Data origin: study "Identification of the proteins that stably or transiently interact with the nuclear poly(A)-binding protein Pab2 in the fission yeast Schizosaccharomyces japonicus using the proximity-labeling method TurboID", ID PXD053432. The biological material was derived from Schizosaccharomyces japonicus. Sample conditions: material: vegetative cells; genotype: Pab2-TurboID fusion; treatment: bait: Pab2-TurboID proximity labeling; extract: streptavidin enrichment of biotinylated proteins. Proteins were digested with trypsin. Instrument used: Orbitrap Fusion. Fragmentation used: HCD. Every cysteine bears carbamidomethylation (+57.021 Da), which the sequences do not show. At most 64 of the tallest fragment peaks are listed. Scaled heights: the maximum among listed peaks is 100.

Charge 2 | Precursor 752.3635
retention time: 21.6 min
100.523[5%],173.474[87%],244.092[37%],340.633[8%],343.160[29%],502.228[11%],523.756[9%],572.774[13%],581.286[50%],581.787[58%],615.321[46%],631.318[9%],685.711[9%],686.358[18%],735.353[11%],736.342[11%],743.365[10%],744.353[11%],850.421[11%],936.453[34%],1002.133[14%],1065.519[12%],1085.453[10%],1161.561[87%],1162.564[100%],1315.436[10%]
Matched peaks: 615.321 y6 | 686.358 y7 | 936.453 y9 | 1161.561 y11 | 581.286 y11^2+ | 244.092 b2 | 343.160 b3 | 523.756 y10-H2O^2+ | 572.774 y11-NH3^2+ | 743.365 prec-H2O^2+ | 581.787 y11^2+ M+1 | 1162.564 y11 M+1
Leading candidate: NEVPQSYAPGSAQR
Chance of being right: 90%
Runners-up: none
Modifications: none; Formula: C63H98N20O23; Theoretical neutral mass: 1502.7114 Da; Bond coverage: 5 of 13; Stretches of unproven order: N1-E2, P4-Q5, S6-Y7, P9-R14